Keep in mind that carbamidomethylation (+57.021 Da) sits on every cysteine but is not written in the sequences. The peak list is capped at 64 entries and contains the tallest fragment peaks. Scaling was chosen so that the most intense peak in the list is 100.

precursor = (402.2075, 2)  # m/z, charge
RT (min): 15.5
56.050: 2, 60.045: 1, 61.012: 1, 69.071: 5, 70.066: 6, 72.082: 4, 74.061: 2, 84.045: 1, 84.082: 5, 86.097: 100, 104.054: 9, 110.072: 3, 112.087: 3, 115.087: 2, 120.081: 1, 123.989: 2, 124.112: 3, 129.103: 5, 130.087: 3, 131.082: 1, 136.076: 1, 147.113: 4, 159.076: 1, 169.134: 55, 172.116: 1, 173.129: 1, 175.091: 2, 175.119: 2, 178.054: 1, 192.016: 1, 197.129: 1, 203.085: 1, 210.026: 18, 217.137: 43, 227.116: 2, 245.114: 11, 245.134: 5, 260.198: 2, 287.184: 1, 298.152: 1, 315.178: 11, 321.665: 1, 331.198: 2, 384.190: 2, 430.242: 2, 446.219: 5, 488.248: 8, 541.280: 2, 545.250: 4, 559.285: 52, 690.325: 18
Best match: IMASRPE, fairly confident, 95%
PTMs: none
Elemental formula: C33H58N10O11S
Precursor error: -0.3 ppm
Bonds covered: 4 of 6
Precursor neutral mass: 802.400 Da
Assignments: imm. S (60.045) | imm. P (70.066) | imm. E-H2O (84.045) | imm. L/I (86.097) | imm. M (104.054) | imm. R-NH3 (112.087) | int AS-CO (131.082) | int AS (159.076) | int MA-CO (175.091) | int MA (203.085) | a2 (217.137) | y2 (245.114) | b2 (245.134) | int ASR (315.178) | y3-NH3 (384.190) | int MASR (446.219) | y4 (488.248) | y5-H2O (541.280) | y5 (559.285) | y6 (690.325)

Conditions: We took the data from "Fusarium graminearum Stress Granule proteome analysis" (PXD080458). The sample under study is from Fusarium graminearum. Stress granule-enriched fraction separated by SDS-PAGE; bands excised and trypsin digested; EASY-nLC-1000 with PepMap C18, 90 min gradient; Q Exactive, positive mode, data-dependent top-10 HCD. Conditions of this sample: extract: stress granule-enriched fraction. Proteolysis: trypsin. Acquired on Q Exactive.